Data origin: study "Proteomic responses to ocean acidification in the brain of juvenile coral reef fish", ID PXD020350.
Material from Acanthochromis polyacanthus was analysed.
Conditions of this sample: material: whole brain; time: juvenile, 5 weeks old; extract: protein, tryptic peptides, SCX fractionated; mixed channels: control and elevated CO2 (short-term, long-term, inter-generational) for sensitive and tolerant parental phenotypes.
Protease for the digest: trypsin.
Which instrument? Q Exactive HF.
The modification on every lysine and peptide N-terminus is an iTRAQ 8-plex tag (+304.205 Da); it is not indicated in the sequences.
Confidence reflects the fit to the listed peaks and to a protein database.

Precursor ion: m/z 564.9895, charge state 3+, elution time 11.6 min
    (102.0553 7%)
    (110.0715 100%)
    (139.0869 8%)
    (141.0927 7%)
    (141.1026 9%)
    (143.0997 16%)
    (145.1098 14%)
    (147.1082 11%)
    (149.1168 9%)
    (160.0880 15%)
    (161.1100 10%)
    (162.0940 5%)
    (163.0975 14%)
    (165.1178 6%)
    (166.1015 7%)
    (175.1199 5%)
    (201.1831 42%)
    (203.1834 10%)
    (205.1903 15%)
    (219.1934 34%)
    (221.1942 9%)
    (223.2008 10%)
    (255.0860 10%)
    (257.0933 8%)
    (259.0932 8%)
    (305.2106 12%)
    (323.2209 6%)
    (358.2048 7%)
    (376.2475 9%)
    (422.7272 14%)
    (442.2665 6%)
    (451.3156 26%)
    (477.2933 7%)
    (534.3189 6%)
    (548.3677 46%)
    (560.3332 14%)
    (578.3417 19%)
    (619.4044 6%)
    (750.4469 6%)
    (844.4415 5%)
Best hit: ATTHEVMAPK
ID confidence: probable
Next best: nothing close
PTMs: only the fixed ones
Calculated mass: 1691.9490 Da
Bond coverage: 9 of 9
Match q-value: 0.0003
Observed mass: 1691.947 Da
Labelled peaks: 102.0553 is Imm-E, 110.0715 is Imm-H, 305.2106 is whole tag, 358.2048 is b4^2+, 376.2475 is b1, 422.7272 is b5^2+, 451.3156 is y1, 477.2933 is b2, 548.3677 is y2, 560.3332 is b3-H2O, 578.3417 is b3, 619.4044 is y3, 750.4469 is y4, 844.4415 is b5